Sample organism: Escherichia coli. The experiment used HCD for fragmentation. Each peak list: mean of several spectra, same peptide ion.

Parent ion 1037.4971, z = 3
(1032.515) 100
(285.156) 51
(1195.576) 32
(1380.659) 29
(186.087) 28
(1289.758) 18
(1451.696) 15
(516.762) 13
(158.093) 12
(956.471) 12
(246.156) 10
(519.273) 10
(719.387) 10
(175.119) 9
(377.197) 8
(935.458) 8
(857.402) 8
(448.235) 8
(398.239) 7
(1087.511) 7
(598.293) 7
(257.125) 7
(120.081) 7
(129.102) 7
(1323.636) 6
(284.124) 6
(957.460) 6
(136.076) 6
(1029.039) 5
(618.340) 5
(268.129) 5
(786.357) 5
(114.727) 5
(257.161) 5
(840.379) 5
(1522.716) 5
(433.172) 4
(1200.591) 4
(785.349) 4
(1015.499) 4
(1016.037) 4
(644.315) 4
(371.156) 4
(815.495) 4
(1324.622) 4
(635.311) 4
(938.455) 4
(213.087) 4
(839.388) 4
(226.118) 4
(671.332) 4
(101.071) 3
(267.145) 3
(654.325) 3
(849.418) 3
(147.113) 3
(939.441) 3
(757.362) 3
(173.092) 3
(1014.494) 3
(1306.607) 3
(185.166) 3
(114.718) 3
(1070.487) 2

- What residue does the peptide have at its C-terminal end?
  R, that is, arginine.

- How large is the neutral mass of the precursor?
  3109.469 Da, from (m/z − 1.00728) × 3.

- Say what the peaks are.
  175.119 is y1, 246.156 is y2, 377.197 is y3, 448.235 is y4, 519.273 is y5, 618.340 is y6, 719.387 is y7, 935.458 is y9, 1032.515 is y10, 516.762 is y10++, 1195.576 is y11, 598.293 is y11++, 1323.636 is y12, 1380.659 is y13, 1451.696 is y14, 186.087 is b2, 285.156 is b3, 398.239 is b4, 671.332 is b7, 786.357 is b8, 857.402 is b9, 956.471 is b10, 1087.511 is b11, 1200.591 is b12, 1014.494 is y10-H2O, 1015.499 is y10-NH3, 1306.607 is y12-NH3, 267.145 is b3-H2O, 268.129 is b3-NH3, 839.388 is b9-H2O, 840.379 is b9-NH3, 938.455 is b10-H2O, 939.441 is b10-NH3, 1070.487 is b11-NH3, 158.093 is a2, 257.161 is a3, 173.092 is int. TA, 257.125 is int. AGQ, 101.071 is Imm-Q, 136.076 is Imm-Y, 957.460 is b10 13C, 1324.622 is y12 13C

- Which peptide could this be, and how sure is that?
  NAVLDGTDAVMLSAETAAGQYPSETVAAMAR - 0.99

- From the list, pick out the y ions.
  y1, y2, y3, y4, y5, y6, y7, y9, y10, y11, y12, y13 and y14.

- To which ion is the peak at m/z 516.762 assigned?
  m/z 516.762 = y10++; the last 10 residues (PSETVAAMAR), charge 2+.

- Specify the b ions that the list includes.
  b2, b3, b4, b7, b8, b9, b10, b11 and b12.

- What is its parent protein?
  Pyruvate kinase II (pykA, P21599), residues 306 to 336.